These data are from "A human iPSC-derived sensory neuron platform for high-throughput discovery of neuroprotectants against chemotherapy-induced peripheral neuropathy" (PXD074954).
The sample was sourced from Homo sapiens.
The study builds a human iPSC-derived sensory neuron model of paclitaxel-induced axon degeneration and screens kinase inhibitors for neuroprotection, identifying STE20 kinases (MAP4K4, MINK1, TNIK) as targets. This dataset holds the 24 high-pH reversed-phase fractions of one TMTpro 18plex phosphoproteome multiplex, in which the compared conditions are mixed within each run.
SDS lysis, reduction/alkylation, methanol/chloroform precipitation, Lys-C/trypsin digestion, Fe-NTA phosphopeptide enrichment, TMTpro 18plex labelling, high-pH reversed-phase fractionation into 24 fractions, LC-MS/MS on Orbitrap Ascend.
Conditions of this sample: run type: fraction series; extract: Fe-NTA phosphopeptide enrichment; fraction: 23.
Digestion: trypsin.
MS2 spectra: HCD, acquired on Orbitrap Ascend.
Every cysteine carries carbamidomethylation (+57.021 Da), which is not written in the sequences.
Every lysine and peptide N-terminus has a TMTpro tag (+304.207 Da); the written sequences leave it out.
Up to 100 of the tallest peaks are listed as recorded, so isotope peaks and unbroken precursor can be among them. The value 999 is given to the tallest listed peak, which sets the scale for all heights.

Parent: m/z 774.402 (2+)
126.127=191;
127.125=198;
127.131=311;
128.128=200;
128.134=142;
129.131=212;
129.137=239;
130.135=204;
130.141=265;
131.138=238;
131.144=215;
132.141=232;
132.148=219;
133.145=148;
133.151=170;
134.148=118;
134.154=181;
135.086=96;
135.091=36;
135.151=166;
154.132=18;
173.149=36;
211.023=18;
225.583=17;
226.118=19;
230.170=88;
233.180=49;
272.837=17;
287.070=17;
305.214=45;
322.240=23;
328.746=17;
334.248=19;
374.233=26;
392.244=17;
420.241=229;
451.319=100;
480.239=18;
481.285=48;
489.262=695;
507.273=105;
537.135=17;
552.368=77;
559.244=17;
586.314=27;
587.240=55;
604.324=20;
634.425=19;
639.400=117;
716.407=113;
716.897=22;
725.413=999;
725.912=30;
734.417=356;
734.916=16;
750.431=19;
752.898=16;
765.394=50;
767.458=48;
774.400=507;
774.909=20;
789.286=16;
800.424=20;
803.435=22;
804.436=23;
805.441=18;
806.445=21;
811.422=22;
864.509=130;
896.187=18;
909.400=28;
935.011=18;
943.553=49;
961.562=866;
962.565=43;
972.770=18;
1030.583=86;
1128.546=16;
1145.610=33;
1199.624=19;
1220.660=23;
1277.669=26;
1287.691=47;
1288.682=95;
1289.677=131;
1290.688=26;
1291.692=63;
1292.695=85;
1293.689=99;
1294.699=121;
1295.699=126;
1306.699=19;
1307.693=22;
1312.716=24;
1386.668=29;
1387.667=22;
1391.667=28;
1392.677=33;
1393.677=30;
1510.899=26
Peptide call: DS[Phospho]PPQSTK, 99%
Molecular formula: C51[13C]14H109N12[15N]4O24P | Theoretical neutral mass: 1546.7889 Da | Share of listed intensity explained: 76% | From protein: EH domain-binding protein 1 (EHBP1, Q8NDI1) | Taxon: Homo sapiens | Neutral mass: 1546.789 Da | Residues the ladder does not order: none
Fragment matches: 126.127 = reporter, 127.125 = reporter, 127.131 = reporter, 128.128 = reporter, 128.134 = reporter, 129.131 = reporter, 129.137 = reporter, 130.135 = reporter, 130.141 = reporter, 131.138 = reporter, 131.144 = reporter, 132.141 = reporter, 132.148 = reporter, 133.145 = reporter, 133.151 = reporter, 134.148 = reporter, 134.154 = reporter, 135.151 = reporter, 226.118 = int. PQ, 305.214 = tag ion, 392.244 = a1, 420.241 = b1, 451.319 = y1, 481.285 = y6++, 489.262 = b2-H3PO4, 552.368 = y2, 559.244 = a2, 586.314 = b3-H3PO4, 587.240 = b2, 639.400 = y3, 725.413 = parent-H3PO4++, 725.912 = parent-H3PO4++ isotope, 750.431 = y4-NH3, 765.394 = parent-H2O++, 767.458 = y4, 774.400 = parent++, 774.909 = parent++ isotope, 811.422 = b5-H3PO4, 864.509 = y5, 909.400 = b5, 943.553 = y6-H2O, 961.562 = y6, 962.565 = y6 isotope, 1030.583 = y7-H3PO4